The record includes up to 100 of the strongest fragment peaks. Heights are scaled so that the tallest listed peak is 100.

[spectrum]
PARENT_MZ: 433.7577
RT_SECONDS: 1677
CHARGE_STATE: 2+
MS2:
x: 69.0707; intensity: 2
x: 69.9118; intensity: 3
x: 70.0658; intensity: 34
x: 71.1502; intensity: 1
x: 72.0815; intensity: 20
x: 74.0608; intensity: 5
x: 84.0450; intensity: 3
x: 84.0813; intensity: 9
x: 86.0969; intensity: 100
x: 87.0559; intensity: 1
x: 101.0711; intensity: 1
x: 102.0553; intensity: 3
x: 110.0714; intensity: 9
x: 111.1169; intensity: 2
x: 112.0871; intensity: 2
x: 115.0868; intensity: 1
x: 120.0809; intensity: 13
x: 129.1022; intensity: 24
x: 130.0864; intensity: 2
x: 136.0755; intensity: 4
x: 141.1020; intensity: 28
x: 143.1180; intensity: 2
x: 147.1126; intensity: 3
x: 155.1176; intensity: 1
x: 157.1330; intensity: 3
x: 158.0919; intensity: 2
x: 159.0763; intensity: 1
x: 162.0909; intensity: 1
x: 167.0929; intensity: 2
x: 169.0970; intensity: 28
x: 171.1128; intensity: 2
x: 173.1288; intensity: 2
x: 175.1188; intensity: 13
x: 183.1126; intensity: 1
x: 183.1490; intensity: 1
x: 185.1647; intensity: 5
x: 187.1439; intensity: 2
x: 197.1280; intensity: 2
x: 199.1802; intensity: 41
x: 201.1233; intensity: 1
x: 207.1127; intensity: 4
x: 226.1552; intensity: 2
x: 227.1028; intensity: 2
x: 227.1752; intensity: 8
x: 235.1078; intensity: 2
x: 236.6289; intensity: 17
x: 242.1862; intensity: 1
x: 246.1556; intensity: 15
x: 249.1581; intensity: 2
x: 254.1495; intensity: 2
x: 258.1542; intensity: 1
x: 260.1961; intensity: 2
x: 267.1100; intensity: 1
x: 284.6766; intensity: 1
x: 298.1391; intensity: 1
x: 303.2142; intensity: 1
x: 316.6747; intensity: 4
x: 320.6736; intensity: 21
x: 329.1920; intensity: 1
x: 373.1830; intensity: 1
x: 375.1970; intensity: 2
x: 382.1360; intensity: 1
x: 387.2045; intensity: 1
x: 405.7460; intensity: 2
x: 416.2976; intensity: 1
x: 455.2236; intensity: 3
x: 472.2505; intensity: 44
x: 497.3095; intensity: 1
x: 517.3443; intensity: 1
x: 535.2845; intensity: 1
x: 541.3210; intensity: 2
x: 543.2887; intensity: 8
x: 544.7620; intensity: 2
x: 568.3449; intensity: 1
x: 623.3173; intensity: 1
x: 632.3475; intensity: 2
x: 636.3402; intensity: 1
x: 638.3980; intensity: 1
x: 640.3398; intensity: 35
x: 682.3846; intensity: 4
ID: LIPAPEAR
Match confidence: 0.99
Chemical formula: C39H67N11O11
Monoisotopic mass: 865.5022 Da
Cleavages seen: 6 of 7
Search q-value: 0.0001
Peak labels:
mz,ion
175.1188,y1
246.1556,y2
375.1970,y3
472.2505,y4
236.6289,y4^2
543.2887,y5
640.3398,y6
320.6736,y6^2
227.1752,b2
158.0919,y1-NH3
455.2236,y4-NH3
623.3173,y6-NH3
199.1802,a2
141.1020,internal-PA-CO
169.0970,internal-PA
227.1028,internal-PE
298.1391,internal-APE
70.0658,immonium P
84.0450,immonium E-H2O
86.0969,immonium L/I
102.0553,immonium E
112.0871,immonium R-NH3

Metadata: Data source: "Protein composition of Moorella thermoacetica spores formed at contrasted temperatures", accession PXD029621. Taxonomy: Moorella thermoacetica ATCC 39073. The sample: strain: ATCC 39073; material: spores; treatment: sporulation at 55 °C; medium: meat liver agar; extract: total spore protein extract. Proteins were digested with trypsin. MS2 spectra: HCD, acquired on Exactive Plus.